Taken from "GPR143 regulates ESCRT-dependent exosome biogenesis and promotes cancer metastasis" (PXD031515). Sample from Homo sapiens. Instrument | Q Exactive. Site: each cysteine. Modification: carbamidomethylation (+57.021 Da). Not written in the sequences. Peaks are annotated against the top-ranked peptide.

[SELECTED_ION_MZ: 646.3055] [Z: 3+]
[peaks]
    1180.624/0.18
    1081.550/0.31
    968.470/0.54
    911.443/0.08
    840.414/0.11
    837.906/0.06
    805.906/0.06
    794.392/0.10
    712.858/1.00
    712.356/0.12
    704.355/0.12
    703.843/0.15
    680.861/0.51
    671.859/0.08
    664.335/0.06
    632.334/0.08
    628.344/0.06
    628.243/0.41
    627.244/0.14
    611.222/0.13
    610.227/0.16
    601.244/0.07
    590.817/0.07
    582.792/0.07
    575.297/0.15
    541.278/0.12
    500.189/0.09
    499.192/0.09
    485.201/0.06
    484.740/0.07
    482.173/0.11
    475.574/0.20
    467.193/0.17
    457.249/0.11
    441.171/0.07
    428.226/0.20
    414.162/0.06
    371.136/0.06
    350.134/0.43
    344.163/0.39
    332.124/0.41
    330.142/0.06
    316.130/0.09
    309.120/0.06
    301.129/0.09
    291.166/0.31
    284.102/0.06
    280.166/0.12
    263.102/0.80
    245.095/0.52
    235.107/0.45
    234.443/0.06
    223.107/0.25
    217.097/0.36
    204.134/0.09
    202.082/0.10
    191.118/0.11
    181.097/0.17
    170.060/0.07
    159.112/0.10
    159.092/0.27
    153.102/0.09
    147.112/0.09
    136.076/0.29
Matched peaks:
- immonium Y, 136.076
- y1, 147.112
- y2, 204.134
- a2, 235.107
- b2-H2O, 245.095
- b2, 263.102
- y3, 291.166
- b3-H2O, 332.124
- int PM(ox)V, 344.163
- b3, 350.134
- y4, 428.226
- int PM(ox)VL, 457.249
- y9++, 484.740
- y10++, 541.278
- y5, 575.297
- y11++, 590.817
- y12-CH4SO++, 632.334
- y12++, 664.335
- y13-CH4SO++, 680.861
- y13-H2O++, 703.843
- y13-NH3++, 704.355
- y6, 712.356
- y13++, 712.858
- y14++, 794.392
- y15-CH4SO++, 805.906
- y15++, 837.906
- y7, 840.414
- y8, 911.443
- y9, 968.470
- y10, 1081.550
- y11, 1180.624
Proposed peptide: FDSYPM(ox)VLGAQHFHSGK
Probability: 99%
Mods: oxidation on M6; Backbone bonds with an ion: 15 of 16; Organism: Homo sapiens; Neutral mass: 1935.895 Da